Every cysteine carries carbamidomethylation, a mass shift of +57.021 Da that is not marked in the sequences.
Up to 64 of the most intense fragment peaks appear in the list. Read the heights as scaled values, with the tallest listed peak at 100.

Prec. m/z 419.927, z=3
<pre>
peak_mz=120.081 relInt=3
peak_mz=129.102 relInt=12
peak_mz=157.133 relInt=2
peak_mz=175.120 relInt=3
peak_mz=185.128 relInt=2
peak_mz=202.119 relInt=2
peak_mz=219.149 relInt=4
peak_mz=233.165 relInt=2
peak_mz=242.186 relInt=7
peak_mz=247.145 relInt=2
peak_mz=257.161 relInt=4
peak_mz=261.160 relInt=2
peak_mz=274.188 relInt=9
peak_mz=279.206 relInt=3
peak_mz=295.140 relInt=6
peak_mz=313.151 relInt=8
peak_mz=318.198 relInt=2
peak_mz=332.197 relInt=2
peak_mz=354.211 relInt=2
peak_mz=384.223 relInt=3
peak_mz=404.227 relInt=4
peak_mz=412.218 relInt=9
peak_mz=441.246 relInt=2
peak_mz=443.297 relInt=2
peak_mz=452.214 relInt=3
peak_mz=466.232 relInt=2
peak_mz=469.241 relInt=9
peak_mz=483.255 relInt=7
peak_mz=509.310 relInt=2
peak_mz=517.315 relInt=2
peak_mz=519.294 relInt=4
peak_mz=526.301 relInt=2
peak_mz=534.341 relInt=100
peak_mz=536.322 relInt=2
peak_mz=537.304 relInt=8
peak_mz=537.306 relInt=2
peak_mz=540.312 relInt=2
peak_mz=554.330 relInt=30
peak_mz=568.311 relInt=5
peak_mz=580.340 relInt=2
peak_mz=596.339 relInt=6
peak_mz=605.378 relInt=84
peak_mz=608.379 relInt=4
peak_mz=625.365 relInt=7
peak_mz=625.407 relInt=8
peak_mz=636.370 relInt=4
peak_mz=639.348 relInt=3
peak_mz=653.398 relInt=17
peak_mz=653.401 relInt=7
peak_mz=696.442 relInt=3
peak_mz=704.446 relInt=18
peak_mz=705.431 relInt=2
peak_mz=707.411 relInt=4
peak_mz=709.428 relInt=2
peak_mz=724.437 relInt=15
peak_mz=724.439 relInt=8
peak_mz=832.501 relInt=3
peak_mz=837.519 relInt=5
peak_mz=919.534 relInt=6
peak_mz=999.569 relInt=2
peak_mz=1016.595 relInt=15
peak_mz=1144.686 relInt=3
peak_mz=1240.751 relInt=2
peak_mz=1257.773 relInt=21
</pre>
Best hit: LKPSQVALFVR, 99%
Matched intensity: 83%
Bond coverage: 10 of 10
Source protein: Hyaluronidase (SPAM1, A0A8D0XRK2)
Taxon: Sus scrofa
Order not shown by the fragments: none
Peak assignments:
175.120,y1
274.188,y2
534.341,y4
605.378,y5
704.446,y6
832.501,y7
919.534,y8
1016.595,y9
1144.686,y10
242.186,b2
554.330,b5
653.398,b6
724.437,b7
837.519,b8
257.161,y2-NH3
404.227,y3-NH3
517.315,y4-NH3
999.569,y9-NH3
536.322,b5-H2O
537.304,b5-NH3
636.370,b6-NH3
318.198,b6-H2O^2+
707.411,b7-NH3
354.211,b7-NH3^2+
625.407,a6
696.442,a7
1257.773,precursor
157.133,int AL-CO
185.128,int AL
219.149,int FV-CO
233.165,int LF-CO
247.145,int FV
261.160,int LF
295.140,int PSQ-H2O
313.151,int PSQ
332.197,int ALF
412.218,int PSQV
441.246,int KPSQ
483.255,int PSQVA
596.339,int PSQVAL
120.081,Imm-F

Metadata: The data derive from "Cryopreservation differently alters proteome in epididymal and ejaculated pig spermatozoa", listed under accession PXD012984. The sample is from Sus scrofa domesticus. The digest was prepared with trypsin. Mass spectrometer used: TripleTOF 5600.